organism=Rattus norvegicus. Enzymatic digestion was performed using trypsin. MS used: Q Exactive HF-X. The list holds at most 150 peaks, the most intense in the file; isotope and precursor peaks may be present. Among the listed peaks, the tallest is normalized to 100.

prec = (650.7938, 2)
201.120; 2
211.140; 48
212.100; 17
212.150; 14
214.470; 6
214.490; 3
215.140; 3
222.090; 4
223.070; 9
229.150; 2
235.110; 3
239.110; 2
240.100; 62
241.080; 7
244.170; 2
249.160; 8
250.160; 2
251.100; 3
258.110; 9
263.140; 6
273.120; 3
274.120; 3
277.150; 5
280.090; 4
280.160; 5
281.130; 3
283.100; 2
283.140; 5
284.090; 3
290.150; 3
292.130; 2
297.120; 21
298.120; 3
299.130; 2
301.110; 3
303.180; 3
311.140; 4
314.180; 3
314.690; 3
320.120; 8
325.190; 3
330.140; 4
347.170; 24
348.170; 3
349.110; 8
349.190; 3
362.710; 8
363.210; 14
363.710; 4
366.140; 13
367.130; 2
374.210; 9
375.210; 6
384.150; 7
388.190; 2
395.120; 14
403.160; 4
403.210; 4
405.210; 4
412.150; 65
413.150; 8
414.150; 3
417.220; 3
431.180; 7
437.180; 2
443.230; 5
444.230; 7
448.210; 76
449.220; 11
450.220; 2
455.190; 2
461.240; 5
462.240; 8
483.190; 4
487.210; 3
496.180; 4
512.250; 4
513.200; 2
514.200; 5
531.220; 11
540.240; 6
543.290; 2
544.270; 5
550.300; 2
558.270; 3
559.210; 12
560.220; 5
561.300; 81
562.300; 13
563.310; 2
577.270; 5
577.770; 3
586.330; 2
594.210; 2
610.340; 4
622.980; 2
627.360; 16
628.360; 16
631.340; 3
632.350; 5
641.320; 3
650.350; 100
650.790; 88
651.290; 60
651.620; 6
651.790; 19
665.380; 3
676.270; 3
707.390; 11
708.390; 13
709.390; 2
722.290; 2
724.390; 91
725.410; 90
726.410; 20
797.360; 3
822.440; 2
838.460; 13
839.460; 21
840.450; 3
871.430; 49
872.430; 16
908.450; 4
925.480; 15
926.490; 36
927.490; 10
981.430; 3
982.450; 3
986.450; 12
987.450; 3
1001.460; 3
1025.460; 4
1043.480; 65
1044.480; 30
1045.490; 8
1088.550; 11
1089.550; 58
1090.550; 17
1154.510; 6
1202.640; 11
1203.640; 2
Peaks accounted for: 240.100: b2-H2O, 241.080: b2-NH3, 258.110: b2, 273.120: y2-NH3, 290.150: y2, 297.120: b3-H2O, 298.120: b3-H2O 13C, 330.140: y3-NH3, 347.170: y3, 348.170: y3 13C, 412.150: b4-H2O, 413.150: b4-H2O 13C, 414.150: b4-H2O 13C2, 431.180: y4-NH3, 448.210: y4, 483.190: int. GDFY, 543.290: y5-H2O, 544.270: y5-NH3, 559.210: b5-H2O, 561.300: y5, 562.300: y5 13C, 577.270: y10-H2O²⁺, 577.770: y10-H2O²⁺ 13C, 650.790: precursor²⁺, 651.290: precursor²⁺ 13C, 651.790: precursor²⁺ 13C2, 722.290: b6-H2O, 871.430: y7, 872.430: y7 13C, 986.450: y8, 987.450: y8 13C, 1025.460: y9-H2O, 1043.480: y9, 1044.480: y9 13C, 1045.490: y9 13C2, 1154.510: y10-NH3
Proposed sequence: EQGDFYITGDR (99%)
Modifications: none
Share of listed intensity explained: 44%
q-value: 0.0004
Source protein: Acyl-coenzyme A synthetase ACSM5, mitochondrial (Acsm5, Q6AYT9)
Protein positions: 445-455
Organism: Rattus norvegicus
Termini: one end was not made by the enzyme
Stretches of unproven order: E1-Q2, F5-Y6, D10-R11